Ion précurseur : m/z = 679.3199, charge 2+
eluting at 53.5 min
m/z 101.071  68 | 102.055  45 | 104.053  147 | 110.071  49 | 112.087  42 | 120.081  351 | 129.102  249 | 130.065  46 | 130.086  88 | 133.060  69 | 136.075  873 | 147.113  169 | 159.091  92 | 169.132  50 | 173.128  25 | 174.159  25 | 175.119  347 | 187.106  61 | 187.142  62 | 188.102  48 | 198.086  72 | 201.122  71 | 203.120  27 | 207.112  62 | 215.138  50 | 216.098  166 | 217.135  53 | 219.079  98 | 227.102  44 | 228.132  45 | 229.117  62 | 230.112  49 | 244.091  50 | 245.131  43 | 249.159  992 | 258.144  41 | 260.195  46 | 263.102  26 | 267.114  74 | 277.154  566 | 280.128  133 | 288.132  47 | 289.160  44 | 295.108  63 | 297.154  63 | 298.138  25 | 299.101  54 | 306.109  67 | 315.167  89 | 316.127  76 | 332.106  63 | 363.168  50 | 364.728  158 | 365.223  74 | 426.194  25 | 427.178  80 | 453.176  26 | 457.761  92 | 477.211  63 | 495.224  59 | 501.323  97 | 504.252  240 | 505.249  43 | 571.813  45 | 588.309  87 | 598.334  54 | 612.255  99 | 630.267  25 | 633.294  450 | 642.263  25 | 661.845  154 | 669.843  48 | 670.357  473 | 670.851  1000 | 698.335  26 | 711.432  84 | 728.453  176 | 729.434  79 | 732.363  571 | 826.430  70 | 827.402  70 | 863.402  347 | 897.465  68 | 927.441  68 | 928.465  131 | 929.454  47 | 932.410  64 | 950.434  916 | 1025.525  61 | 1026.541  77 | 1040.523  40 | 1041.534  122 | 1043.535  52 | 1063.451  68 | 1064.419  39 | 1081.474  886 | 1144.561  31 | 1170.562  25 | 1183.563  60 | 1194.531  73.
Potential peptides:
- YLMSMVETNNR (0.90)
Molecular formula: C56H92N16O19S2 | Theoretical neutral mass: 1356.6166 Da | Mass error: +6.4 ppm | Intensity explained: 51% | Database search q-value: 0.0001 | Source protein: Outer membrane protein assembly factor BamC (bamC, Q9KQ48) | Residues: 154-164 | Species: Vibrio cholerae | Order not fixed by the main ion series: Y1-L2, T8-N9
Ion assignments: 102.055 is immonium E | 104.053 is immonium M | 112.087 is immonium R-NH3 | 136.075 is immonium Y | 175.119 is y1 | 188.102 is internal TN-CO | 198.086 is internal TN-H2O | 201.122 is internal VE-CO | 216.098 is internal TN | 217.135 is internal LM-CO | 219.079 is internal MS | 229.117 is internal VE | 245.131 is internal LM | 249.159 is a2 | 277.154 is b2 | 289.160 is y2 | 477.211 is b4-H2O | 495.224 is b4 | 504.252 is y4 | 633.294 is y5 | 732.363 is y6 | 863.402 is y7 | 950.434 is y8 | 1081.474 is y9

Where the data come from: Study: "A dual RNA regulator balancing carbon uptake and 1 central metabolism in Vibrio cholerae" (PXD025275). Source species: Vibrio cholerae O1 biovar El Tor str. N16961. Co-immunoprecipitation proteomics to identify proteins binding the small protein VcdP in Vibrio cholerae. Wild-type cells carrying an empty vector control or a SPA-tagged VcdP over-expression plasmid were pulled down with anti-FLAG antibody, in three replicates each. The sample: material: cell lysate immunoprecipitate; genotype: wild type with SPA-tagged vcdP over-expression plasmid; treatment: anti-FLAG pull-down; medium: LB; time: mid-log phase. The protein sample was treated with trypsin for digestion. Spectra were recorded on Q Exactive Plus using HCD fragmentation.